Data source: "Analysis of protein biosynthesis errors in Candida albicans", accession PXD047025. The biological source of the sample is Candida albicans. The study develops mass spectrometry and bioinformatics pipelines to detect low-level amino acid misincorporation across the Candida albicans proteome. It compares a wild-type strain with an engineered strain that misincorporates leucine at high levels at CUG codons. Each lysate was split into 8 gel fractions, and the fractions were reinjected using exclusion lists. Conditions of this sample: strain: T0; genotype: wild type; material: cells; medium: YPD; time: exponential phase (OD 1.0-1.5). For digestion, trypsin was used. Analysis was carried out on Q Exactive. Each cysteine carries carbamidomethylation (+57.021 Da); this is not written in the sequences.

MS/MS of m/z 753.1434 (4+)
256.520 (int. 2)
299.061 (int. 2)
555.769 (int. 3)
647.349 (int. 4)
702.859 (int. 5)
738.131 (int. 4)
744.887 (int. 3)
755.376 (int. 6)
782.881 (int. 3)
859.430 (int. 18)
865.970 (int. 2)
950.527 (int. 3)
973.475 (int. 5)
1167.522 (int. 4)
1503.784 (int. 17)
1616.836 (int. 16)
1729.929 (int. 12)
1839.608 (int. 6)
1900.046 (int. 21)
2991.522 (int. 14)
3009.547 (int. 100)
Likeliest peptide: VGDRGALGRTSGNYVIIIGHNPDENKTR
Conf.: high
Modified residues: none
Chemical formula: C127H209N43O42
Monoisotopic mass: 3008.5540 Da
Explained intensity: 35%
Cleavages seen: 7 of 27
Protein's organism: Candida albicans
Measured neutral mass: 3008.544 Da
Order taken from the database: V1-Y14, I18-G19, P22-D23, E24-R28
Fragment annotation: y5 = 647.349, y7 = 859.430, y8 = 973.475, y9++ = 555.769, b14++ = 702.859, b15 = 1503.784, b17 = 1729.929, b19 = 1900.046, b19++ = 950.527